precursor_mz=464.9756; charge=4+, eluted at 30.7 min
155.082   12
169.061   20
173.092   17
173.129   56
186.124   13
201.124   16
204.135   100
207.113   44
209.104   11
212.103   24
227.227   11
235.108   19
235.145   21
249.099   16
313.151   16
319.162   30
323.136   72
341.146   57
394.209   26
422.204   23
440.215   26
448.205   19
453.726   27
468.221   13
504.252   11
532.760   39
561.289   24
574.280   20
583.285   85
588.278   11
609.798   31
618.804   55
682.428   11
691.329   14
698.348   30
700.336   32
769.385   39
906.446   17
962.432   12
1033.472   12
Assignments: y2 at 204.135 | y11^2+ at 583.285 | b4-H2O at 341.146 | internal-TV-CO at 173.129 | y12^2+ at 618.804 | internal-YA-CO at 207.113 | y7 at 769.385 | y10^2+ at 532.760 | y13^2+ at 700.336 | y12-H2O^2+ at 609.798 | y3 at 319.162 | y6 at 698.348 | y8^2+ at 453.726 | b5-H2O at 440.215 | y5 at 561.289 | y11-H2O^2+ at 574.280 | b2-H2O at 169.061 | internal-YA at 235.108 | y4 at 448.205 | internal-AT at 173.092 | y8 at 906.446 | internal-TV at 201.124 | y13-H2O^2+ at 691.329 | y2-H2O at 186.124 | internal-AT-H2O at 155.082 | internal-HA at 209.104 | y9^2+ at 504.252
Interpretation: EGATVYATGTHAHLEDGK
ID confidence: very high
Mods: none
Calculated mass: 1855.8701 Da
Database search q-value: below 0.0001
From protein: Pyrroline-5-carboxylate reductase (pycr1b, F1RDD0)
Position in protein: 130-147
Organism: Danio rerio
Order not shown by the fragments: E1-V5, G17-K18

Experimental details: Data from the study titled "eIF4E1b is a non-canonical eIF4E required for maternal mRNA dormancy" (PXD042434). Species of origin: Danio rerio. Proteins were proteolysed with trypsin. Note that fragmentation was by HCD.